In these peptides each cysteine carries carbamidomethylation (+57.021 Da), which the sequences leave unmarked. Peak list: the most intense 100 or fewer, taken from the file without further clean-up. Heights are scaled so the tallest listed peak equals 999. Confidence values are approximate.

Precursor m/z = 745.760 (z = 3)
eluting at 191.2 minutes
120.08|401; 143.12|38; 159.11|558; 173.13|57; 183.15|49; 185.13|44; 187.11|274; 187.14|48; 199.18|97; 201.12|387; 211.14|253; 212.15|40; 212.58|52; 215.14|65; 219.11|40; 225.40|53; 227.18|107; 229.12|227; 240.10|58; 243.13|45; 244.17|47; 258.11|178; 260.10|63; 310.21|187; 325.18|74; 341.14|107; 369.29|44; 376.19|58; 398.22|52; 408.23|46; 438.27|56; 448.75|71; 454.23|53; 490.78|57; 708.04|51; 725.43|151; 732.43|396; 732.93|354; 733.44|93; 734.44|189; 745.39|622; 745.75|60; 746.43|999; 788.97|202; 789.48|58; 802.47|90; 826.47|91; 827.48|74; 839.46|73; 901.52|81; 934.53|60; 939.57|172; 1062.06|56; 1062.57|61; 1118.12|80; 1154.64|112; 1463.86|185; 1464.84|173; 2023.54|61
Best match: SVEQTLLPLVSQITTLINHK selected as M+1
Reliability: 70%
Close rivals: SVEQ(deam)TLLPLVSQITTLINHK (20%)
Source protein: Alpha-catulin (CTNNAL1, Q9UBT7)
Residues: 36-55
Taxon: Homo sapiens
Fragment annotation, assuming the first:
159.11 → a2
187.11 → b2
310.21 → int. PLV
398.22 → y3
725.43 → y6
732.43 → y13^2+
732.93 → y13^2+ iso1
733.44 → y13^2+ iso2
788.97 → y14^2+
826.47 → y7
827.48 → y7 iso1
939.57 → y8
1154.64 → y10
1463.86 → y13

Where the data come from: Sample source (organism): Homo sapiens. Recorded for this sample: material: cells. Digested with trypsin. Fragmentation = HCD.